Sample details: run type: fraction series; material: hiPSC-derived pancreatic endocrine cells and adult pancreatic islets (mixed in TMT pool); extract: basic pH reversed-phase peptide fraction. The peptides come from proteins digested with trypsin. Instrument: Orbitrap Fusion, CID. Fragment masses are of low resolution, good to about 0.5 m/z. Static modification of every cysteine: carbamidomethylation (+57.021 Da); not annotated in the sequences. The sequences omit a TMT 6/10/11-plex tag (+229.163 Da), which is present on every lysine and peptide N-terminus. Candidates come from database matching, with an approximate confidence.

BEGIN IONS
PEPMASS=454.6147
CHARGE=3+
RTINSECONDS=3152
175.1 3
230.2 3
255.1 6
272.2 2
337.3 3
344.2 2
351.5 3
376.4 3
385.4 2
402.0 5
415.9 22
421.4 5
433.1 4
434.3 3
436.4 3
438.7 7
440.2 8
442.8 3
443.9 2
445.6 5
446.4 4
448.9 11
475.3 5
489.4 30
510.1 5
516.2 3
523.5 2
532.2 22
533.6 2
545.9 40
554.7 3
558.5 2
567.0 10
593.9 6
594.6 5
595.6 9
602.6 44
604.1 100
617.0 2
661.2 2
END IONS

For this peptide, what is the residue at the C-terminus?
Arginine (R)

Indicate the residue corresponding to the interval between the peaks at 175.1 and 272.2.
The gap equals 97.1 and corresponds to proline (P), which has a residue mass of 97.1.

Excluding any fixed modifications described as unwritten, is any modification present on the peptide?
No, none.

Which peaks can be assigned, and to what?
y1 (175.1), y2 (272.2), y4 (532.2), y5 (661.2), y6++ (510.1), b1 (344.2), b3++ (415.9), b4++ (489.4), b5++ (545.9), b6++ (594.6), precursor-H2O+++ (448.9)

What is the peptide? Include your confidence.
NKEFLPR 99%

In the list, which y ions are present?
y1, y2, y4, y5 and y6.

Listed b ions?
b1, b3, b4, b5 and b6.

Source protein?
WD repeat-containing protein 75 (WDR75, Q8IWA0), residues 282 to 288.

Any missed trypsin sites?
1: after K2.